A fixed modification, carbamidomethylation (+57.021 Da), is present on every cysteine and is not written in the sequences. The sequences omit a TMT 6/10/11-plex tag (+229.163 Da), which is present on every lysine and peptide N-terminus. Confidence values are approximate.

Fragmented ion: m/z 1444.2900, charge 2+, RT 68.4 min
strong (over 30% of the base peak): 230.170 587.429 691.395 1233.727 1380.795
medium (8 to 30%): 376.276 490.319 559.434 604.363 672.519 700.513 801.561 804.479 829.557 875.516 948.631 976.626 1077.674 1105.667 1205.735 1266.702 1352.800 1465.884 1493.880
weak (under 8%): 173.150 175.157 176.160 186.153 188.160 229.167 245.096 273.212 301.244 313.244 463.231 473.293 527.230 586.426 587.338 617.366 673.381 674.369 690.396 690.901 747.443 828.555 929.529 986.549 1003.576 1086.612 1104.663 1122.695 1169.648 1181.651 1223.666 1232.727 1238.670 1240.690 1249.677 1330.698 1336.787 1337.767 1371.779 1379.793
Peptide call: KIEFEQFLPM[+15.9949]M[+15.9949]QAISNNK (99%)
Mods: oxidation on M10 and oxidation on M11
Theoretical neutral mass: 2886.5592 Da
Error: +2.2 ppm
Matched intensity: 79%
Protein: Myosin light chain 1/3, skeletal muscle isoform (Myl1, P05977)
Protein positions: 101-118
Stretches of unproven order: P9-M11
Fragment annotation: 230.170 -> cleaved tag; 245.096 -> int PM[+15.9949]; 376.276 -> y(1); 473.293 -> y(2)-NH3; 490.319 -> y(2); 559.434 -> a(1); 587.338 -> y(3)-NH3; 587.429 -> b(1); 604.363 -> y(3); 672.519 -> a(2); 673.381 -> y(4)-H2O; 674.369 -> y(4)-NH3; 691.395 -> y(4); 700.513 -> b(2); 801.561 -> a(3); 804.479 -> y(5); 829.557 -> b(3); 875.516 -> y(6); 948.631 -> a(4); 976.626 -> b(4); 986.549 -> y(7)-NH3; 1003.576 -> y(7); 1077.674 -> a(5); 1086.612 -> y(8)-CH4SO; 1105.667 -> b(5); 1205.735 -> a(6); 1233.727 -> b(6); 1330.698 -> y(10)-CH4SO; 1352.800 -> a(7); 1380.795 -> b(7); 1465.884 -> a(8); 1493.880 -> b(8)

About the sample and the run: The biological source of the sample is Mus musculus. The sample: material: skeletal muscle. The peptides result from digestion with trypsin. The instrument in this experiment was Q Exactive HF.